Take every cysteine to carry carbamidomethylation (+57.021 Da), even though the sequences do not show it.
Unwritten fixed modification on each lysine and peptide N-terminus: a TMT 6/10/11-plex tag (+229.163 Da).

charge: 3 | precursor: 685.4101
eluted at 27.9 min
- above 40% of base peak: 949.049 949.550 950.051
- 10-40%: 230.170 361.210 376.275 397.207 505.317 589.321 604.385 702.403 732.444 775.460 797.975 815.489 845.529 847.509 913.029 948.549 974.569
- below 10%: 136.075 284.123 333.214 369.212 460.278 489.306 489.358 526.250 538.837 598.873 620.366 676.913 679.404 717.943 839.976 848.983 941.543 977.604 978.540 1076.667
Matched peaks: 230.17 -> cleaved tag | 376.28 -> y1+ | 505.32 -> y2+ | 847.51 -> y10++ | 775.46 -> b9++ | 815.49 -> b5+ | 702.40 -> b4+ | 797.98 -> y9++ | 361.21 -> b1+ | 589.32 -> b3+ | 620.37 -> y6++ | 460.28 -> b2+ | 676.91 -> y7++ | 839.98 -> b10++ | 333.21 -> a1+ | 538.84 -> y5++ | 136.08 -> imm. Y | 489.31 -> y4++ | 717.94 -> b8++ | 977.60 -> y4+ | 1076.67 -> y5+ | 679.40 -> precursor-H2O+++
Suggested sequence: MVELLYVKDEK (0.99)
Error: -0.8 ppm | Bonds covered: 10 of 10 | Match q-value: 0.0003 | Organism: Chaetomium thermophilum | Residues the ladder does not order: none

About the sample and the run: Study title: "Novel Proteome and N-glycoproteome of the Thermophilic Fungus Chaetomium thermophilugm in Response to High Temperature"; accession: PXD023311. Sample origin: Thermochaetoides thermophila. Recorded for this sample: strain: CGMCC 3.17990; material: mycelium; medium: CCM medium; time: 3 days growth; temperature: 30, 50 and 55 °C mixed in one TMT set; fraction: 8. The digestion used trypsin. Fragmentation was carried out by HCD, with Q Exactive Plus as the instrument.